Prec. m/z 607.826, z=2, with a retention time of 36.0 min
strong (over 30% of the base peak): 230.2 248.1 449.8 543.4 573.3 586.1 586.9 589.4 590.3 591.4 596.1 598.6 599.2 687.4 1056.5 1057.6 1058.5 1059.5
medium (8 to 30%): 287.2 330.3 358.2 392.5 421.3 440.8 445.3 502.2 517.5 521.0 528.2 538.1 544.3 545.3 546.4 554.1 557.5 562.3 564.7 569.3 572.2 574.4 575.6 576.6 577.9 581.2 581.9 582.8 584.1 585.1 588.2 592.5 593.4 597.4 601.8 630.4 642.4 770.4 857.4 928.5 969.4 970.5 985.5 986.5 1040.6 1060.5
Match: [TMT6plex]-GASGAGGPGGAAR
Match confidence: 99%
Other contenders: n/a
Mods: a TMT 6/10/11-plex tag on the N-terminus
Calculated monoisotopic mass: 1213.6366 Da
Source protein: E3 ubiquitin-protein ligase TRIM47 (TRIM47, Q96LD4)
Position in protein: 41-53
Peak identities:
  528.2 y6
  585.1 y7
  642.4 y8
  770.4 y10
  857.4 y11
  928.5 y12
  287.2 b1
  358.2 b2
  445.3 b3
  502.2 b4
  573.3 b5
  630.4 b6
  687.4 b7
  969.4 b11
  1040.6 b12
  330.3 a2
  598.6 p-H2O 2+
  574.4 b5 M+1
  970.5 b11 M+1

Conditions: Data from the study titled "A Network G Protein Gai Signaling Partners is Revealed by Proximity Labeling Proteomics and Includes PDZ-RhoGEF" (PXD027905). Origin (species): Homo sapiens. The digestion used trypsin. Acquisition details: instrument Orbitrap Fusion, fragmentation CID. Expect fragment mass errors of up to 0.5 m/z.